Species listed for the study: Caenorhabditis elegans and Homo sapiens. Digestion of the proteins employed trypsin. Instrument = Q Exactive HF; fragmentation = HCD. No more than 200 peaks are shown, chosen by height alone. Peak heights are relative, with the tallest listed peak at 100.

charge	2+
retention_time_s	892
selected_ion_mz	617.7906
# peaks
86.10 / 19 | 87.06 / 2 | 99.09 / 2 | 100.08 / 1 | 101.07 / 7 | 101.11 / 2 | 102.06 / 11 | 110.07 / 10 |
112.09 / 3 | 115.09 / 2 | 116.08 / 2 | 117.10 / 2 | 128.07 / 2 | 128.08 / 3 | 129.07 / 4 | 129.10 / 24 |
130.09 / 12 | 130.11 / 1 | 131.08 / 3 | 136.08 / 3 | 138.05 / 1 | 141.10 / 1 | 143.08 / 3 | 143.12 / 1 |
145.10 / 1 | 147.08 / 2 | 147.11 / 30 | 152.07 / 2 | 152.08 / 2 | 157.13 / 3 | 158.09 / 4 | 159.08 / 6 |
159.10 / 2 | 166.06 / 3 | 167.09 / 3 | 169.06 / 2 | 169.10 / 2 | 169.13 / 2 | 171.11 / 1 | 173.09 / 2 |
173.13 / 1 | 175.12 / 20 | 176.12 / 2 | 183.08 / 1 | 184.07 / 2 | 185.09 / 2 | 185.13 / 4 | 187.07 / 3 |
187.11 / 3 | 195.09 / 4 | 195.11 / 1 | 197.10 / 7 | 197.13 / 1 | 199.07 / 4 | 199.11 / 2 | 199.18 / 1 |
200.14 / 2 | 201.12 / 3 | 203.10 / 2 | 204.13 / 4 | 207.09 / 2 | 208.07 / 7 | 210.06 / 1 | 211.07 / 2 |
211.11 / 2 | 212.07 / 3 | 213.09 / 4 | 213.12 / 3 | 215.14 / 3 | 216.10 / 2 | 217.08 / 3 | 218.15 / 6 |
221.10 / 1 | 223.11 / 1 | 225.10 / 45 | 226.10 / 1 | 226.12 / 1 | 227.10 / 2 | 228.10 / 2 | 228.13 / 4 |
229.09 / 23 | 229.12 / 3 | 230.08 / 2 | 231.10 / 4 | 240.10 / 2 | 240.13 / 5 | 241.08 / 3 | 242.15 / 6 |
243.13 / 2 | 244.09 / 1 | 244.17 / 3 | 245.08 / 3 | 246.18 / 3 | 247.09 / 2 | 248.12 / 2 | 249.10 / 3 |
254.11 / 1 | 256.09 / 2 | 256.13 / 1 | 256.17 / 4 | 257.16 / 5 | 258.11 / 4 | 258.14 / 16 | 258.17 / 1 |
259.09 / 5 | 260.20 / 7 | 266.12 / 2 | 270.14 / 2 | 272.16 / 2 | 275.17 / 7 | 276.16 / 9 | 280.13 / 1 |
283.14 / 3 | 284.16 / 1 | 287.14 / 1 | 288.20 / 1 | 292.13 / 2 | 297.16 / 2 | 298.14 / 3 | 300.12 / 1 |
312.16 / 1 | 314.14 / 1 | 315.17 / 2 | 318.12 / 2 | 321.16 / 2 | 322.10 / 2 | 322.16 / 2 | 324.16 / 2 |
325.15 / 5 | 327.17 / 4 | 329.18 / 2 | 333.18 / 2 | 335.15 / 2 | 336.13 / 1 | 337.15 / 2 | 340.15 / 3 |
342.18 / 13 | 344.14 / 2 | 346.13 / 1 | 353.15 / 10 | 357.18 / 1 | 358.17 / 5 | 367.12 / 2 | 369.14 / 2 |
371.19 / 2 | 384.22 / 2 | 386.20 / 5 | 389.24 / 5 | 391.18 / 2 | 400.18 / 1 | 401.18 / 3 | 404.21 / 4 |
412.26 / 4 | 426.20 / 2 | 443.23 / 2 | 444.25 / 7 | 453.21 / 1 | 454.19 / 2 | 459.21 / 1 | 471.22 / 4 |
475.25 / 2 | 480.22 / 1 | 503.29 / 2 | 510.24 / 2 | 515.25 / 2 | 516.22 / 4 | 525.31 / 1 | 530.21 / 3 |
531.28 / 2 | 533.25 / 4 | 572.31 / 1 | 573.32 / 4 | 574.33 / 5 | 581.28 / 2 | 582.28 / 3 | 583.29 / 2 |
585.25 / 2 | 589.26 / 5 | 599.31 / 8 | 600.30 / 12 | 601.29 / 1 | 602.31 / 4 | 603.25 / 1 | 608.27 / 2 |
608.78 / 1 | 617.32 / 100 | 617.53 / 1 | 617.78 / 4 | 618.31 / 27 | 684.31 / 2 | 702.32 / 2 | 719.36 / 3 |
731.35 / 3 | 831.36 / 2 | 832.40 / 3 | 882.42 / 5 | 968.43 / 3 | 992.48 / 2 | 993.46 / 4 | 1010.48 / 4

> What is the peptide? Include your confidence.
SHQYSVEEQK, probability 0.99

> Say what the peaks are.
imm(Q)	101.07
imm(K)	101.11
imm(E)	102.06
imm(H)	110.07
y(1)-H2O	129.10
y(1)-NH3	130.09
y(1)-H2O 13C	130.11
imm(Y)	136.08
y(1)	147.11
a(2)	197.10
b(2)-H2O	207.09
b(2)	225.10
b(2) 13C	226.10
y(2)-H2O	257.16
y(2)-NH3	258.14
y(2)	275.17
b(3)-H2O	335.15
b(3)-NH3	336.13
b(3)	353.15
y(3)-H2O	386.20
y(3)	404.21
y(4)-H2O	515.25
b(4)	516.22
y(4)	533.25
b(5)-H2O	585.25
b(5)	603.25
b(6)-H2O	684.31
b(6)	702.32
y(6)	719.36
b(7)	831.36
y(7)	882.42
y(8)-H2O	992.48
y(8)-NH3	993.46
y(8)	1010.48
Further peaks fit a co-eluting peptide: EGSETEASPEAK (2+), giving b(2) 187.07, y(2) 218.15, y(5) 531.28, y(6) 602.31, y(7) 731.35, y(8) 832.40